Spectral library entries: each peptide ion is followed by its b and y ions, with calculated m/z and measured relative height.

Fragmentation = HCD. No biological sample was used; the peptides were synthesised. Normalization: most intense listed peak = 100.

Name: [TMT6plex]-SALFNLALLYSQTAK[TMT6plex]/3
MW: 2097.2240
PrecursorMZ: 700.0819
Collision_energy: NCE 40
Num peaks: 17
317.20 2 b1
376.28 38 y1
388.24 8 b2
447.31 33 y2
501.32 37 b3
548.36 30 y3
648.39 25 b4
676.42 10 y4
762.43 100 b5
763.45 60 y5
875.52 23 b6
926.51 14 y6
946.56 42 b7
1039.60 3 y7
1059.64 13 b8
1152.68 1 y8
1172.72 2 b9

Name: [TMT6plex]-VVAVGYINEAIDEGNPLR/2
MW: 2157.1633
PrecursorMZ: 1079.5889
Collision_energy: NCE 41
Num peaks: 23
175.12 32 y1
288.20 1 y2
329.24 100 b1
385.26 19 y3
428.31 77 b2
499.34 73 b3
556.32 31 y5
598.41 22 b4
655.43 28 b5
685.36 57 y6
800.39 5 y7
818.50 16 b6
913.47 2 y8
931.58 5 b7
984.51 10 y9
1045.62 2 b8
1113.55 2 y10
1174.67 2 b9
1227.60 3 y11
1245.70 1 b10
1340.68 2 y12
1560.77 2 y14
1730.87 2 y16

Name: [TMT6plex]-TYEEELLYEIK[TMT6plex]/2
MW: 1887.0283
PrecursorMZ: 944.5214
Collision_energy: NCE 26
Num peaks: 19
331.22 34 b1
376.28 100 y1
489.36 71 y2
494.28 24 b2
618.40 55 y3
623.32 40 b3
752.37 30 b4
781.47 82 y4
881.41 53 b5
894.55 46 y5
994.49 62 b6
1007.63 39 y6
1107.58 83 b7
1136.68 24 y7
1265.72 34 y8
1270.64 40 b8
1399.68 64 b9
1512.77 38 b10
1557.82 25 y10

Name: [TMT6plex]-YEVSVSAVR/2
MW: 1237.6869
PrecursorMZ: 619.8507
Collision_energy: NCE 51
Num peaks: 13
175.12 100 y1
274.19 5 y2
345.22 3 y3
393.23 29 b1
432.26 5 y4
522.28 83 b2
618.36 3 y6
621.34 34 b3
708.38 42 b4
717.43 4 y7
807.45 5 b5
846.47 2 y8
894.48 5 b6